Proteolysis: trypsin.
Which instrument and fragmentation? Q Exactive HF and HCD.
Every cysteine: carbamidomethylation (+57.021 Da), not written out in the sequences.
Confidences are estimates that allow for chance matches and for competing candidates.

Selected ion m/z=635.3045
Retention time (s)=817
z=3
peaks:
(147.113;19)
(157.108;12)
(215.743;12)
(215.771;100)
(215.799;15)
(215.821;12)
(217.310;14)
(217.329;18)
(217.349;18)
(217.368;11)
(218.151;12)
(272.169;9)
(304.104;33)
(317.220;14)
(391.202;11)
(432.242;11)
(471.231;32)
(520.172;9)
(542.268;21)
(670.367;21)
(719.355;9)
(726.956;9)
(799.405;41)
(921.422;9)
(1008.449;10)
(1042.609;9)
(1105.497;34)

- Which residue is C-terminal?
  Lysine [K].

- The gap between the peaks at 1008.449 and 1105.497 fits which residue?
  A difference of 97.048 is observed; it matches proline (P), residue mass 97.053.

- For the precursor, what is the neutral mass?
  1902.892 Da; that is (m/z − 1.00728) times 3.

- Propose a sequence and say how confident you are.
    RAAGDAKEPSSDSAEDVAK (prob. 99%)

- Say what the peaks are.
  799.405: b8
1105.497: y11
471.231: b5
542.268: b6
670.367: b7
147.113: y1
317.220: y3
218.151: y2
432.242: y4
391.202: b8-18(2+)
1008.449: y10
921.422: y9
719.355: y7